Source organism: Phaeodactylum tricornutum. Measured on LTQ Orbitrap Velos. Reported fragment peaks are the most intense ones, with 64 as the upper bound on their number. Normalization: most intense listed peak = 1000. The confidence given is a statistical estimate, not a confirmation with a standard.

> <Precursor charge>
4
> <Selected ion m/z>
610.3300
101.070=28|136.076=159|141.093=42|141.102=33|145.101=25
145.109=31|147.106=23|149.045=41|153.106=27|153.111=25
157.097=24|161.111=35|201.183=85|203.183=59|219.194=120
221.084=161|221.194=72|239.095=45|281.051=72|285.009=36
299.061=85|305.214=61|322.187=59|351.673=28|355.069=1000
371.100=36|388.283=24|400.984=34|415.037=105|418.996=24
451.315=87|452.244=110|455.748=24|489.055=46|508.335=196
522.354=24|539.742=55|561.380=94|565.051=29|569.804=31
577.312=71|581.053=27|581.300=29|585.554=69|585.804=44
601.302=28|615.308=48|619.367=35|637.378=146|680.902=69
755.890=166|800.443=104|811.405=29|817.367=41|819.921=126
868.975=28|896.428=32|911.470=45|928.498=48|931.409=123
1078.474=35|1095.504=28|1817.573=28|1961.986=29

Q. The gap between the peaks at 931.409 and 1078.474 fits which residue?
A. They sit 147.065 apart, and that matches phenylalanine (F) (residue mass 147.068).

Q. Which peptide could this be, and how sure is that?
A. (itraq8)-M(ox)YSDNFK(itraq8)QYEGK(itraq8)
Confidence: 0.90

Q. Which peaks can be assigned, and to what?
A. 451.32 [y1], 508.34 [y2], 637.38 [y3], 800.44 [y4], 928.50 [y5], 680.90 [y6++], 868.98 [y9++], 452.24 [b1], 615.31 [b2], 817.37 [b4], 931.41 [b5], 1078.47 [b6], 755.89 [b7++], 819.92 [b8++], 619.37 [y3-H2O], 911.47 [y5-NH3], 455.75 [y5-H2O++], 811.41 [b8-NH3++], 101.07 [immonium Q], 136.08 [immonium Y], 305.21 [cleaved tag]

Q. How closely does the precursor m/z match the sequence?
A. The calculated m/z is 610.3252, so the error is +7.9 ppm.

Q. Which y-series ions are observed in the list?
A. y1, y2, y3, y4, y5, y6 and y9.